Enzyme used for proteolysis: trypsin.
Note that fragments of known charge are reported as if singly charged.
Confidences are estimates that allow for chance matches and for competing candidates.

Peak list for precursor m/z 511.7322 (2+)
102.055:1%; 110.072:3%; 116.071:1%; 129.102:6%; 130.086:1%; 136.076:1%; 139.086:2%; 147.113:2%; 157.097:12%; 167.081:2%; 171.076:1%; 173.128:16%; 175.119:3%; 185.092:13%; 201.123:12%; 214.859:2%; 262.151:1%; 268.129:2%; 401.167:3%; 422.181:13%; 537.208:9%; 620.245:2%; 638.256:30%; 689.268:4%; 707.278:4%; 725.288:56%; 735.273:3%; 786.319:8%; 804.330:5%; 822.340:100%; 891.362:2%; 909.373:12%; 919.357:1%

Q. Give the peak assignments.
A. y(1) +R 175.119; y(2) +S 262.151; y(3) +C[Carbamidomethyl] 422.181; y(4) +D 537.208; y(5) +T 638.256; y(6) +S 725.288; y(7) +P 822.340; y(8) +S 909.373; b(2) +IS 201.123; y(5)-18 620.245; y(6)-18 707.278; y(7)-18 804.330; y(8)-18 891.362; a(2) 173.128; internal SP-28 157.097; internal SP-18 167.081; internal SP 185.092; internal PSTD 401.167

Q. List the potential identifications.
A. ISPSTDC[Carbamidomethyl]SR
Probability: 0.99
Competing matches: none in contention

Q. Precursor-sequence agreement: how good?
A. With a calculated m/z of 511.7322, the error comes to 0.0 ppm.